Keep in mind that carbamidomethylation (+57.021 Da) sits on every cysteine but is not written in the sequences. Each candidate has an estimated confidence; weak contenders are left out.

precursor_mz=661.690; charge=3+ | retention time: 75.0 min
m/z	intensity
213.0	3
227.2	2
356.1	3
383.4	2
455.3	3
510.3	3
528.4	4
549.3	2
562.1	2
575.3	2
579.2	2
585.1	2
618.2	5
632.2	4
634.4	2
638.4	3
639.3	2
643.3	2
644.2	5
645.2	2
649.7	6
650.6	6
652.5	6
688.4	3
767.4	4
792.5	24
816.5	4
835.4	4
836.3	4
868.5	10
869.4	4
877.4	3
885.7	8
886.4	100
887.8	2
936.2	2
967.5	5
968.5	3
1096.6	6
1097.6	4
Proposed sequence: LVTSPYAHANIQAIDIEK (90%)
PTMs: none; Monoisotopic mass: 1982.0473 Da; Intensity explained: 44%; Bond coverage: 4 of 17; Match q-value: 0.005; From protein: CO/xanthine dehydrogenase Mo-binding subunit (HNR31_003465, A0A7V9Z9P0); Residues: 35-52; Residues whose order the peaks leave open: L1-V2, S4-I11, A13-K18
Peak assignments:
213.0	3	b(2)
227.2	2	unassigned
356.1	3	unassigned
383.4	2	unassigned
455.3	3	unassigned
510.3	3	unassigned
528.4	4	unassigned
549.3	2	unassigned
562.1	2	unassigned
575.3	2	unassigned
579.2	2	unassigned
585.1	2	unassigned
618.2	5	unassigned
632.2	4	unassigned
634.4	2	unassigned
638.4	3	unassigned
639.3	2	unassigned
643.3	2	b(6)-18
644.2	5	unassigned
645.2	2	unassigned
649.7	6	unassigned
650.6	6	unassigned
652.5	6	unassigned
688.4	3	y(6)
767.4	4	unassigned
792.5	24	unassigned
816.5	4	y(7)
835.4	4	y(15)^2+
836.3	4	unassigned
868.5	10	unassigned
869.4	4	unassigned
877.4	3	unassigned
885.7	8	unassigned
886.4	100	y(16)^2+
887.8	2	unassigned
936.2	2	unassigned
967.5	5	unassigned
968.5	3	unassigned
1096.6	6	unassigned
1097.6	4	unassigned

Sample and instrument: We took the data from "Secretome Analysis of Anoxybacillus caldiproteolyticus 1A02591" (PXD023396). Material from Thermaerobacillus caldiproteolyticus was analysed. Sample details: strain: 1A02591; material: culture supernatant (secretome); medium: casein medium (0.3% casein, 0.2% yeast extract, artificial seawater, pH 7.5); time: 12 h growth at 55°C; extract: TCA/acetone precipitated proteins, trypsin digest; genome: JAEILW000000000. The enzyme used for digestion was trypsin. Acquisition details: instrument LTQ Orbitrap Elite, fragmentation CID. Low-resolution MS/MS; allow 0.5 m/z on fragment masses.